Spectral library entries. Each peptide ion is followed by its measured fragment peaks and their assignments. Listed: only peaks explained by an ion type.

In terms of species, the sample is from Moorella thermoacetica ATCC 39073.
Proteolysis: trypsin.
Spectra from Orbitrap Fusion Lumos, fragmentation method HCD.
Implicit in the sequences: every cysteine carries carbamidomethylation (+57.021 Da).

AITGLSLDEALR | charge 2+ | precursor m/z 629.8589
<pre>
143.1182	19 "int(GL-CO)"
157.1339	100 "a2"
159.0770	7 "int(TG)"
171.1131	9 "int(GL)"
175.1193	22 "y1"
185.1288	47 "b2"
201.1237	17 "int(LS)"
229.1175	10 "int(LD)"
254.1506	5 "int(ITG-H2O)"
272.1616	9 "int(ITG)"
286.1769	5 "b3"
325.1882	11 "b4-H2O"
343.1989	13 "b4"
359.2411	8 "y3"
488.2844	22 "y4"
603.3104	28 "y5"
716.3976	27 "y6"
803.4272	100 "y7"
916.5072	24 "y8"
973.5328	52 "y9"
1056.5648	7 "y10-H2O"
</pre>
Estimated confidence: 90%

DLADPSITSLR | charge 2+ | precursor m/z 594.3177
<pre>
175.1193	4 "y1"
185.0921	2 "int(PS)"
201.1236	64 "a2"
229.1185	30 "b2"
282.1451	2 "b3-H2O"
300.1558	7 "b3"
375.2364	2 "y3"
387.2299	14 "y7 2+"
415.1826	4 "b4"
476.2832	8 "y4"
589.3679	5 "y5"
676.4003	9 "y6"
755.4431	3 "y7-H2O"
756.4291	2 "y7-NH3"
773.4522	100 "y7"
888.4791	18 "y8"
959.5165	21 "y9"
</pre>
Estimated confidence: 99%